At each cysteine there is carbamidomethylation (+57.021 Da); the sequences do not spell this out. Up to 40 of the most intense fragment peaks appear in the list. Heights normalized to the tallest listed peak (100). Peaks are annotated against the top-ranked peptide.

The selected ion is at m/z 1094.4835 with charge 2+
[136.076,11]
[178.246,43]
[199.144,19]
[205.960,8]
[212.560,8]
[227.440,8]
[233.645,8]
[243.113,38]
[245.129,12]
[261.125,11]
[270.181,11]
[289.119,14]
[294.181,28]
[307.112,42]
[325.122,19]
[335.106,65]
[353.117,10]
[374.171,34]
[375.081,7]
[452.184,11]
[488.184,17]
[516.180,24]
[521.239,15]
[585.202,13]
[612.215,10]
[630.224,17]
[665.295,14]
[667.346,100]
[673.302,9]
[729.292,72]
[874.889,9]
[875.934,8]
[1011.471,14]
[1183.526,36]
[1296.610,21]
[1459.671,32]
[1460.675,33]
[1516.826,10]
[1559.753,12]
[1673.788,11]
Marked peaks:
294.181 → y2 +FK
667.346 → y5 +PFE
1011.471 → y8 +NTE
1183.526 → y10 +GD
1296.610 → y11 +I
1459.671 → y12 +Y
353.117 → b2 +[Acetyl]-M[Oxidation]Y
516.180 → b3 +Y
630.224 → b4 +N
729.292 → b5 +V
289.119 → b2-64
335.106 → b2-18
452.184 → b3-64
612.215 → b4-18
665.295 → b5-64
325.122 → a2
488.184 → a3
245.129 → internal PF
374.171 → internal EPF
521.239 → internal PFEF
136.076 → Y immonium
1460.675 → y12 13C
Sequence: [Acetyl]-M[Oxidation]YYNVYIGDNTEPFEFK (prob. 0.85)
Error: +0.8 ppm
Intensity explained: 69%

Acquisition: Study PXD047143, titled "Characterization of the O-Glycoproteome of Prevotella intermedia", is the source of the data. Sample organism: Prevotella intermedia ATCC 25611 = DSM 20706. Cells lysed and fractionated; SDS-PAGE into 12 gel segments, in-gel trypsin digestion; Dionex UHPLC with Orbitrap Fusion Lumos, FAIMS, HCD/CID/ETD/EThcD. The sample was digested using trypsin. Spectra from Orbitrap Fusion Lumos.